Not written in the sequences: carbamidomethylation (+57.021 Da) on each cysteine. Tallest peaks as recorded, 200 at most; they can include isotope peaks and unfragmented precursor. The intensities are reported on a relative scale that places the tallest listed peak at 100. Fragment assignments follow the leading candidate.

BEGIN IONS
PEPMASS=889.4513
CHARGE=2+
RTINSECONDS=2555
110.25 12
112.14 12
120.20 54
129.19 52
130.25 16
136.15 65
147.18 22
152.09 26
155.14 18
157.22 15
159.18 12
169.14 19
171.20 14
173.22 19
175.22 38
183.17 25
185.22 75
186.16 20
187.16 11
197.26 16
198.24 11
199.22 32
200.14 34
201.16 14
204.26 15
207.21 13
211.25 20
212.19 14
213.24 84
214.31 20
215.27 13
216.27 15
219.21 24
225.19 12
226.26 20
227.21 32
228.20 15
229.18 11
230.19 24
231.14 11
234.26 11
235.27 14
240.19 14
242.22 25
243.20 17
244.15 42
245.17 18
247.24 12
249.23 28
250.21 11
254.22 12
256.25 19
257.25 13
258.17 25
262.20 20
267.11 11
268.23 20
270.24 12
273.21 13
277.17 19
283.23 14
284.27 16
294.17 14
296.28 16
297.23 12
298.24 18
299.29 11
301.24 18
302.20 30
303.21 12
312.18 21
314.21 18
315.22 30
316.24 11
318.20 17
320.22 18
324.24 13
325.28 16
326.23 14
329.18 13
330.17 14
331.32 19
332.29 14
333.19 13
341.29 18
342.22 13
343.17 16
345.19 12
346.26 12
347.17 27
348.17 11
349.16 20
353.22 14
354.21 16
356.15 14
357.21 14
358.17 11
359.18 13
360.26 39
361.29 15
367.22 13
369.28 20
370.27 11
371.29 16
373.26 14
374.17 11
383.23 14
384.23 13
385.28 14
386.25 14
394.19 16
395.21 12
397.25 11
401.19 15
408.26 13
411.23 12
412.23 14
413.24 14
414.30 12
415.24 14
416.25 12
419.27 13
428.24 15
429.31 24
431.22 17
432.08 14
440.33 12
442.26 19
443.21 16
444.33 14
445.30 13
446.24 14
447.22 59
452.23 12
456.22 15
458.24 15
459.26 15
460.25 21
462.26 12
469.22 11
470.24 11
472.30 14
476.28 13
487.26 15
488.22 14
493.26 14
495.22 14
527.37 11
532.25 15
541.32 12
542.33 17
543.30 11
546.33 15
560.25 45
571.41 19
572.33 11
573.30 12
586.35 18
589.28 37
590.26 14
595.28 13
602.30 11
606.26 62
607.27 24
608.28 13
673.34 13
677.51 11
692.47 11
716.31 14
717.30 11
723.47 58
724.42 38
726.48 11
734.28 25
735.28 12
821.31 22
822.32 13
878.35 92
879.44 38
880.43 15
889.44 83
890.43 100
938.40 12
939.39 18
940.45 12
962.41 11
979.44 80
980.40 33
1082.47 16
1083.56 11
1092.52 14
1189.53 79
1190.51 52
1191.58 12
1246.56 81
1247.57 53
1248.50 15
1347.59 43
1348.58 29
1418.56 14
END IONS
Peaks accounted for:
y1: 175.22
y2: 262.20
y3: 349.16
y5: 606.26
y7: 734.28
y8: 821.31
y9: 878.35
y10: 979.44
y11: 1092.52
y12: 1189.53
y13: 1246.56
y14: 1347.59
y15: 1418.56
b2: 213.24
b3: 360.26
b4: 431.22
b5: 532.25
b6: 589.28
y7-H2O: 716.31
b4-H2O: 413.24
a2: 185.22
F immonium: 120.20
b6 M+1: 590.26
y5 M+1: 607.27
y7 M+1: 735.28
y8 M+1: 822.32
y9 M+1: 879.44
y10 M+1: 980.40
y12 M+1: 1190.51
y13 M+1: 1247.57
y14 M+1: 1348.58
Top candidate: LVFATGPLTGSGAPCSSR [99%]
Modified residues: only the fixed ones
Molecular formula: C76H124N22O25S
Precursor mass error: +2.9 ppm
Bond coverage: 14 of 17
From protein: Uncharacterized oxidoreductase YdhV (ydhV, P76192)
Position in protein: 58-75
Species: Escherichia coli

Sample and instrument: The biological source of the sample is Escherichia coli. Conditions of this sample: material: cell pellet; medium: Mueller-Hinton II broth; time: overnight culture. Digested with trypsin. MS instrument: Orbitrap Fusion Lumos | fragmentation: HCD. Fragments were measured at unit resolution, so match them within 0.5 m/z.